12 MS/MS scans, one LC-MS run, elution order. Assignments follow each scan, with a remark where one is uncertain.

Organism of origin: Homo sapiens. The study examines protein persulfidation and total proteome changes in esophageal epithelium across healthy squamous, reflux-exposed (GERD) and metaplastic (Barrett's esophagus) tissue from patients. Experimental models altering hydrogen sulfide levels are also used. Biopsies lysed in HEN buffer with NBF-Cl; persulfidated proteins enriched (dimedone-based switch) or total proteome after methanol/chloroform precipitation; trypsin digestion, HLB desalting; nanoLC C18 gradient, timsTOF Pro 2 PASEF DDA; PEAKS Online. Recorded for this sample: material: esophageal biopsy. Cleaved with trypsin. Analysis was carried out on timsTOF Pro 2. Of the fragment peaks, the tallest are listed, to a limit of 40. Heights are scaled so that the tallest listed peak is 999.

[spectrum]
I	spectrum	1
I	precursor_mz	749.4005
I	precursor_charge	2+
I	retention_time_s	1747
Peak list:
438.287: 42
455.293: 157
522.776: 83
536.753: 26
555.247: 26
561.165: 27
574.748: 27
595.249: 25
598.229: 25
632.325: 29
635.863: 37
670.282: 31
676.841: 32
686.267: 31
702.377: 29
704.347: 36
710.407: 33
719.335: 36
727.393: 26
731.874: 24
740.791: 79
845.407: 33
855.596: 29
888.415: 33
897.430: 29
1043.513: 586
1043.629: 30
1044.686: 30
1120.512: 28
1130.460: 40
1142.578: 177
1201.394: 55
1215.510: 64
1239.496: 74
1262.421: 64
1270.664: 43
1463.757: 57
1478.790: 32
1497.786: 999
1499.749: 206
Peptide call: NLKVPSGQNADVQK
Probability correct: 60%
Runners-up: anything else 40%
Peak labels:
* 1043.513 = y10
* 1142.578 = y11
* 455.293 = b4
* 1270.664 = y12

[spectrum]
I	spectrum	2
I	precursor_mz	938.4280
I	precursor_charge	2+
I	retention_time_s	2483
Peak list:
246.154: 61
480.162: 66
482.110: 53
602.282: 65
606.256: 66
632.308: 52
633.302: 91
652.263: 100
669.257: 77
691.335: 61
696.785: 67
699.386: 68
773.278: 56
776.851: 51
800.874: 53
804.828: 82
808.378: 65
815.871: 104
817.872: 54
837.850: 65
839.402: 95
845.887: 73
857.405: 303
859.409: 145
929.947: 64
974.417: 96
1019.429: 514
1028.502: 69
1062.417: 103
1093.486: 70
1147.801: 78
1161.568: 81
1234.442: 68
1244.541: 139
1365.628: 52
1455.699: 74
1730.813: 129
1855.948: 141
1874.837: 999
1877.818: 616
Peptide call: ENM(ox)KLPQPPEGQTYNN
Probability correct: 60%
Runners-up: anything else 40%
Peak labels:
* 1019.429 = y9
* 857.405 = b7
* 1244.541 = y11
* 839.402 = b7-H2O
* 632.308 = b5
* 1365.628 = b12

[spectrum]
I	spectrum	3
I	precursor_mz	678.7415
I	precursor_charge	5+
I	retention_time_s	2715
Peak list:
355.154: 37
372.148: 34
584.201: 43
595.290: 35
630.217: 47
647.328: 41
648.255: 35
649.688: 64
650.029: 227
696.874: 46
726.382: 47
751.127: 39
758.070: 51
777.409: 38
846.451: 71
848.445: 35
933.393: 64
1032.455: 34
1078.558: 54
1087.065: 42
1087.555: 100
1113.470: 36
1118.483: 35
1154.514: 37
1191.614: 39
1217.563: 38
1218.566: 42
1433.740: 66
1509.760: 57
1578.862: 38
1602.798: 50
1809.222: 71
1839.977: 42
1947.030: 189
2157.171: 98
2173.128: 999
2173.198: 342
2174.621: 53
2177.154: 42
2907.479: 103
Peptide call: NAGEIGEM(ox)KDGVPEGAQLQGPVHRNPTYRPR
Probability correct: 60%
Runners-up: anything else 40%
Peak labels:
* 2173.128 = y19
* 1947.030 = y17
* 649.688 = y17 3+
* 1509.760 = y27 2+
* 1078.558 = y19-NH3 2+
* 758.070 = y20 3+
* 1602.798 = y29 2+
* 696.874 = y11 2+
* 1087.065 = y19 2+
* 1118.483 = b11
* 372.148 = b4

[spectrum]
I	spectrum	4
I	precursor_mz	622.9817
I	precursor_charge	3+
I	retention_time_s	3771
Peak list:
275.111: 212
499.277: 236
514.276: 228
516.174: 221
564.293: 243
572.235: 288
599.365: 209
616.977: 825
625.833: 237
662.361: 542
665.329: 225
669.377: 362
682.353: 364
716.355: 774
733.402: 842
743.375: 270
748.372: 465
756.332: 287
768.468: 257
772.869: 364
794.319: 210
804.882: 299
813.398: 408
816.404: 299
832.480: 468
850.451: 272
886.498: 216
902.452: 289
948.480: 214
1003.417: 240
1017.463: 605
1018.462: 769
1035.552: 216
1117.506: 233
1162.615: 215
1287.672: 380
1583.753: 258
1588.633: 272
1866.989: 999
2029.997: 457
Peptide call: QLDFNSSKDVAVM(ox)QLR
Probability correct: 90%
Peak labels:
* 733.402 = y6
* 616.977 = prec-H2O 3+
* 1018.462 = b9-NH3
* 1017.463 = b9-H2O
* 662.361 = y5
* 832.480 = y7
* 813.398 = y14 2+
* 682.353 = y12 2+
* 804.882 = y14-NH3 2+
* 768.468 = y7-CH4SO
* 1117.506 = b10-NH3
* 1162.615 = y10

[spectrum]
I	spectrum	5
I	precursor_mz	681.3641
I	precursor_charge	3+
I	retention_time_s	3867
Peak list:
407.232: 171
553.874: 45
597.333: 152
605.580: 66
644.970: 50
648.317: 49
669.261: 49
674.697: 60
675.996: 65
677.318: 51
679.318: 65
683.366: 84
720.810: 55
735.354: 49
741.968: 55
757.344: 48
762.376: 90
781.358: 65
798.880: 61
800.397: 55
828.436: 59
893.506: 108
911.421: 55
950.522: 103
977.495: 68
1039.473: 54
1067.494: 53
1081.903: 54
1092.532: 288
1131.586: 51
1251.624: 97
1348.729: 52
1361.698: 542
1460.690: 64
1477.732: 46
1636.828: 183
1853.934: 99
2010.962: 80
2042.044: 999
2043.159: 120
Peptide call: KKGEPGPPDADGPLYLPYK
Probability correct: 90%
Peak labels:
* 2042.044 = prec
* 1092.532 = b11
* 407.232 = y3
* 597.333 = b6
* 893.506 = y7
* 950.522 = y8
* 1251.624 = y11
* 683.366 = y5
* 977.495 = b10
* 800.397 = y15 2+

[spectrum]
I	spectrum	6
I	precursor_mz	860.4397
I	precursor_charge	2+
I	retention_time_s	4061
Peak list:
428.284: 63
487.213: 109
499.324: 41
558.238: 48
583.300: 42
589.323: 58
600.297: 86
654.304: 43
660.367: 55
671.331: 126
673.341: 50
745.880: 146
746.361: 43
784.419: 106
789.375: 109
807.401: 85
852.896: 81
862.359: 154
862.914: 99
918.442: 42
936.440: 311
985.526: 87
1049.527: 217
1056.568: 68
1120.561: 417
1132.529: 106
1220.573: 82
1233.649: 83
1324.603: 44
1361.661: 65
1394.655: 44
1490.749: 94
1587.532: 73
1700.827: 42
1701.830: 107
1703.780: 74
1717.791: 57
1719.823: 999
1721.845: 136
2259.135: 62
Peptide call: TQEQLALEM(ox)AELTAR
Probability correct: 90%
Peak labels:
* 1120.561 = y10
* 936.440 = y8
* 1049.527 = y9
* 745.880 = y13 2+
* 671.331 = b6
* 487.213 = b4
* 784.419 = b7
* 1490.749 = y13
* 985.526 = y9-CH4SO
* 600.297 = b5
* 807.401 = y7
* 1233.649 = y11
* 1056.568 = y10-CH4SO
* 589.323 = y5
* 660.367 = y6
* 654.304 = b6-NH3

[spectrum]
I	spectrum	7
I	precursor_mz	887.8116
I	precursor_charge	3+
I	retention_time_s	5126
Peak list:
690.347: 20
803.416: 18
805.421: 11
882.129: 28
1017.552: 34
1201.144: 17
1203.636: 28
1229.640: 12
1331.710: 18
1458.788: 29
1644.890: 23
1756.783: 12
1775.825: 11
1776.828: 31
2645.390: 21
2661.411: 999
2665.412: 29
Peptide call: FLEQQNKVLETKWTLLQEQGTK
Probability correct: 90%
Peak labels:
* 2661.411 = prec
* 1017.552 = y9
* 1458.788 = b12
* 1203.636 = y10
* 882.129 = prec-NH3 3+
* 1644.890 = b13
* 690.347 = y6
* 803.416 = y7
* 1331.710 = y11
* 1201.144 = y20 2+
* 1229.640 = b10

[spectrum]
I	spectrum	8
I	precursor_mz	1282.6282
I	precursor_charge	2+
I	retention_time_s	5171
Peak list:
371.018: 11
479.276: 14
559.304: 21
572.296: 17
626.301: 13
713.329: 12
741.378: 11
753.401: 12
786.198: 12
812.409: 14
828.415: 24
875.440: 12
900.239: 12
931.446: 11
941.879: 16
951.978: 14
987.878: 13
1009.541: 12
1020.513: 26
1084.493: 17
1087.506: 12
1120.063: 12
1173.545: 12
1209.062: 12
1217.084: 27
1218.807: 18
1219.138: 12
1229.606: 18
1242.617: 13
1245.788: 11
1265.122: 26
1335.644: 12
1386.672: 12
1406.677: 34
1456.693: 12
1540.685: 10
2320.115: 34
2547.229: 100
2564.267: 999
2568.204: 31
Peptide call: TVQTAAANAASTAASSAAQNAFKGNQI
Probability correct: 60%
Runners-up: anything else 40%
Peak labels:
* 1406.677 = y14
* 1217.084 = b26 2+
* 828.415 = b9
* 559.304 = y5
* 1229.606 = b14
* 572.296 = b6
* 626.301 = b7-NH3
* 1087.506 = b24-NH3 2+
* 1173.545 = y25-H2O 2+
* 1386.672 = b16-NH3
* 1456.693 = b17-H2O
* 1335.644 = y13

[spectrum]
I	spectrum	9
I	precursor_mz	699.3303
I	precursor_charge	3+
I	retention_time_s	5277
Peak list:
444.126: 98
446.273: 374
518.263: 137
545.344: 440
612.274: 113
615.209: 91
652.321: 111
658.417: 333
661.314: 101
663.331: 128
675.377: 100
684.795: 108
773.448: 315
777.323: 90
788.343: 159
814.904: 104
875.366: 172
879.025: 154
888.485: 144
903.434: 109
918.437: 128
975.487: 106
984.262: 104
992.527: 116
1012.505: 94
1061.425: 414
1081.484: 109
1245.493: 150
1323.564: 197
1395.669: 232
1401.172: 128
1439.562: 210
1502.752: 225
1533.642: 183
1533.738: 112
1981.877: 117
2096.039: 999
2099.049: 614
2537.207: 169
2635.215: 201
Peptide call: AKENSEESGEFDDLVSALR
Probability correct: 90%
Peak labels:
* 545.344 = y5
* 1061.425 = b10
* 446.273 = y4
* 658.417 = y6
* 773.448 = y7
* 1533.642 = b14-H2O
* 875.366 = b8
* 788.343 = b7
* 888.485 = y8

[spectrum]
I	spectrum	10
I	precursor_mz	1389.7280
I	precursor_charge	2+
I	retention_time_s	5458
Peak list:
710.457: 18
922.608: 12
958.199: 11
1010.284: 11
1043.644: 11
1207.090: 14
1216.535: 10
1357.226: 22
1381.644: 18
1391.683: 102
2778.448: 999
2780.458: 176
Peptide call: AQVEIVTDGEEPAEM(ox)IQVLGPKPALK
Probability correct: 60%
Runners-up: anything else 40%
Peak labels:
* 2778.448 = prec
* 710.457 = y7
* 922.608 = y9

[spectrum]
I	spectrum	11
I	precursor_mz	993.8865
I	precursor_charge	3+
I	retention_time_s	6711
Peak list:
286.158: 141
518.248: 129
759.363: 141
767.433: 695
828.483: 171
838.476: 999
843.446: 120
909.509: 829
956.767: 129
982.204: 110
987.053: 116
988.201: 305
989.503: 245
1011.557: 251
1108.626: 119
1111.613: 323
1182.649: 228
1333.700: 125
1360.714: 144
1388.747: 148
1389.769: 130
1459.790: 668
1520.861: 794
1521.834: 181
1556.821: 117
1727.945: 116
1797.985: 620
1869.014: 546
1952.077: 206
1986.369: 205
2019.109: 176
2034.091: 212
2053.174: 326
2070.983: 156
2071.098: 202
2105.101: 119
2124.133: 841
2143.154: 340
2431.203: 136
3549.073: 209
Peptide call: VKAFLADPSAFVAAAPVAAATTAAPAAAAAPAK
Probability correct: 90%
Peak labels:
* 838.476 = y10
* 2124.133 = b23-H2O
* 909.509 = y11
* 1520.861 = y18
* 767.433 = y9
* 1459.790 = b15
* 1797.985 = b19
* 1869.014 = b20
* 1111.613 = y13
* 988.201 = prec-NH3 3+
* 1182.649 = y14
* 2034.091 = y24-NH3
* 1952.077 = b21-H2O
* 2071.098 = b22
* 1388.747 = b14
* 1556.821 = b16

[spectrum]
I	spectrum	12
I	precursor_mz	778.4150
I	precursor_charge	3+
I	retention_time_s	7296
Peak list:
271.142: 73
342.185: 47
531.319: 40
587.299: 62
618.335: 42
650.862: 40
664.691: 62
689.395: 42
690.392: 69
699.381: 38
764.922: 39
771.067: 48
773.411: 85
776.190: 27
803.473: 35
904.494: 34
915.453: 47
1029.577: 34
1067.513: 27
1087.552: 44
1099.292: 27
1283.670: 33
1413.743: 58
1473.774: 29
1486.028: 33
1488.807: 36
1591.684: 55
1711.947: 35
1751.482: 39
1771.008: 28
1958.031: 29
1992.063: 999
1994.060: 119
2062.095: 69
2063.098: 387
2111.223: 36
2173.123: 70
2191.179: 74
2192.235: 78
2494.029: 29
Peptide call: AAQAPSSFQLLYDLKLPVEDK
Probability correct: 90%
Peak labels:
* 1992.063 = y17
* 2063.098 = y18
* 2191.179 = y19
* 271.142 = b3
* 2173.123 = y19-H2O
* 587.299 = y5
* 342.185 = y6-NH3 2+
* 1087.552 = y19-NH3 2+
* 904.494 = y15 2+